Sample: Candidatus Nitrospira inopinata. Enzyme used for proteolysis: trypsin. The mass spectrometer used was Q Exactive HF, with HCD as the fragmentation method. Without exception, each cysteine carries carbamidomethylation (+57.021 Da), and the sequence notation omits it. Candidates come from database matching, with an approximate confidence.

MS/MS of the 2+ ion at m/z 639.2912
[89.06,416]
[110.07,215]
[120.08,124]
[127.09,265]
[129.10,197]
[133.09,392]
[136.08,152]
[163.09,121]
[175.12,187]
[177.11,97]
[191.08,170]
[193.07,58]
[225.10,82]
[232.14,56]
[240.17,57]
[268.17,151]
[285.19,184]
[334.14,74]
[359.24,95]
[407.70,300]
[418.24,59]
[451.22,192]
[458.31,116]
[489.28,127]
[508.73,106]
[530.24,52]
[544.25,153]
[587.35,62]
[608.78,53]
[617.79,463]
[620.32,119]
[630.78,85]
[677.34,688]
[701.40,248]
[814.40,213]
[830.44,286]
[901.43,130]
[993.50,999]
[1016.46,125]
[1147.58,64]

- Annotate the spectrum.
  [(175.12, "y1"), (232.14, "y2"), (418.24, "y4"), (489.28, "y5"), (620.32, "y6"), (677.34, "y7"), (814.40, "y8"), (407.70, "y8 2+"), (901.43, "y9"), (451.22, "y9 2+"), (1016.46, "y10"), (508.73, "y10 2+"), (544.25, "y11 2+"), (191.08, "b1"), (163.09, "a1"), (630.78, "parent-NH3 2+"), (225.10, "int. SH"), (110.07, "immonium H"), (120.08, "immonium F")]

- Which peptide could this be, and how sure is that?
  * [Carbamyl]-FADSHGMASVGR 90%

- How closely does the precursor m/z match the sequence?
  We calculate m/z 639.2882, so the error is +4.7 ppm.

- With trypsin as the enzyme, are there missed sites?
  None were missed.

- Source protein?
  YncE family protein (NITINOP_0139, A0A0S4KS31), residues 290 to 301.

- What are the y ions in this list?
  y1, y2, y4, y5, y6, y7, y8, y9, y10 and y11.